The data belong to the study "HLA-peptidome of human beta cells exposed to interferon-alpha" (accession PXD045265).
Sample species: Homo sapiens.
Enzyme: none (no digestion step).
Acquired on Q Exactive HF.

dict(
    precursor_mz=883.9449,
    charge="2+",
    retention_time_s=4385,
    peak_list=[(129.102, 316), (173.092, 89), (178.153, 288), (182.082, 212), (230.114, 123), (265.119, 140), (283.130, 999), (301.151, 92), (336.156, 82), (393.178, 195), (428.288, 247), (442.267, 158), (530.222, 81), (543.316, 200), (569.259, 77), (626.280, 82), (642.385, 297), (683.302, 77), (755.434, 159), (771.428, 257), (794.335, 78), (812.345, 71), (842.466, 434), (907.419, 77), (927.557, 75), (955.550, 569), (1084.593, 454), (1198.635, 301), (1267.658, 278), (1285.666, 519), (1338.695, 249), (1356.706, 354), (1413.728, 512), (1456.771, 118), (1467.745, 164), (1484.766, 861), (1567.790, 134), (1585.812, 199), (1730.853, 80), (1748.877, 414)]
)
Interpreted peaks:
- y2, 283.130
- b15, 1484.766
- b9, 955.550
- b12, 1285.666
- b14, 1413.728
- b10, 1084.593
- b8, 842.466
- b13, 1356.706
- b11, 1198.635
- b6, 642.385
- b12-H2O, 1267.658
- b7, 771.428
- b13-H2O, 1338.695
- b4, 428.288
- y1, 182.082
- b5, 543.316
- b16, 1585.812
- y4-H2O, 393.178
- b15-NH3, 1467.745
- internal KVDV, 442.267
- y2-H2O, 265.119
- b16-H2O, 1567.790
- internal GAT, 230.114
- a15, 1456.771
- internal AGAT, 301.151
- internal AT, 173.092
- y3-H2O, 336.156
- y8-H2O, 794.335
- y6, 569.259
- y7, 683.302
- y9-H2O, 907.419
- a9, 927.557
- y8, 812.345
Proposed sequence: SLKVDVEALENSAGATY (0.99)
Monoisotopic mass: 1765.8734 Da; Share of listed intensity explained: 86%; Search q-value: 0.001; Source protein: Signal recognition particle subunit SRP72 (SRP72, O76094); Position in protein: 513-529; Species: Homo sapiens; Measured neutral mass: 1765.875 Da; Residues whose order the peaks leave open: S1-V4